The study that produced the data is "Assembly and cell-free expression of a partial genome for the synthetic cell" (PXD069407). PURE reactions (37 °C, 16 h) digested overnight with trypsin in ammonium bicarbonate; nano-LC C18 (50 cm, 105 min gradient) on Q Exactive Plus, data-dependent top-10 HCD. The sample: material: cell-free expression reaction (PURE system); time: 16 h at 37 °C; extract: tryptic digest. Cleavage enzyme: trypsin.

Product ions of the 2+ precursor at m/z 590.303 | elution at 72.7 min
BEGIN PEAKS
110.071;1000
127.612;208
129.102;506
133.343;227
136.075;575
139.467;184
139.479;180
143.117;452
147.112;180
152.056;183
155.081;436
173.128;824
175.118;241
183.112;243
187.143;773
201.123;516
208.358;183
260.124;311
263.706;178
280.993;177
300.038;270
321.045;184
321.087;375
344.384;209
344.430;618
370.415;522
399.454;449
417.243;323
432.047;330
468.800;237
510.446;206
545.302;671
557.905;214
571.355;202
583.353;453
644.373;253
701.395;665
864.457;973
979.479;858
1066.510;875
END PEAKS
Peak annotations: 417.243 -> y3, 545.302 -> y4, 644.373 -> y5, 701.395 -> y6, 864.457 -> y7, 979.479 -> y8, 1066.510 -> y9, 201.123 -> b2, 183.112 -> b2-H2O, 173.128 -> a2, 136.075 -> Y immonium
Suggested sequence: LSDYGVQLRE (confidence 0.99)
Mods: none
Monoisotopic mass: 1178.5932 Da
Intensity explained: 41%
Protein: Small ribosomal subunit protein uS4 (rpsD, P0A7W0)
Location: 48-57
Measured neutral mass: 1178.591 Da
Cleavage: one end was not made by the enzyme
Order taken from the database: L8-E10